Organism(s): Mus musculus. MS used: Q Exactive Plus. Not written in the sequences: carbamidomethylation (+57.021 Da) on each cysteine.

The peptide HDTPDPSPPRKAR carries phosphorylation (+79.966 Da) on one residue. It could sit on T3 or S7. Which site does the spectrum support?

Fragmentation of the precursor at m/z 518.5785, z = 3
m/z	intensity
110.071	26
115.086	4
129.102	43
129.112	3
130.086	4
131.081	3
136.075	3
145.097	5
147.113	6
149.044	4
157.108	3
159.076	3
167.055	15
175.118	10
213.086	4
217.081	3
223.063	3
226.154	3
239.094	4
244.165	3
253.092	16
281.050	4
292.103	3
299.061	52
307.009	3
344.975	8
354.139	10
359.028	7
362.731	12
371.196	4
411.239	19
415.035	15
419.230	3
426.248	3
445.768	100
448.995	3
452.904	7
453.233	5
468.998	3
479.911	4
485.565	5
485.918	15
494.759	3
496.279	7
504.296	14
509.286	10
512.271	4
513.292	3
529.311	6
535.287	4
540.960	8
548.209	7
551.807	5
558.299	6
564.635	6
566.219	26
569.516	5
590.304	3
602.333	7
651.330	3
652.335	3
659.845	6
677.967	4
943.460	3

There is a fit between b3 at 354.139, y8²⁺ at 494.759 and b5 at 566.219 and S7, and none between b3 at 354.139, y8²⁺ at 494.759 and b5 at 566.219 and T3. The modification lies on S7, hence HDTPDPS(ph)PPRKAR.

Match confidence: high, 99%
Peaks accounted for: y8-H3PO4²⁺ = 445.77; b5 = 566.22; imm(H) = 110.07; b2 = 253.09; precursor-H3PO4³⁺ = 485.92; y6²⁺ = 362.73; y1 = 175.12; b3 = 354.14; y11-H3PO4²⁺ = 602.33; b5-H2O = 548.21; y12-H3PO4²⁺ = 659.85; y10-H3PO4²⁺ = 551.81; int. PD = 213.09; y1-H2O = 157.11; y8²⁺ = 494.76; int. DT = 217.08; imm(R) = 129.11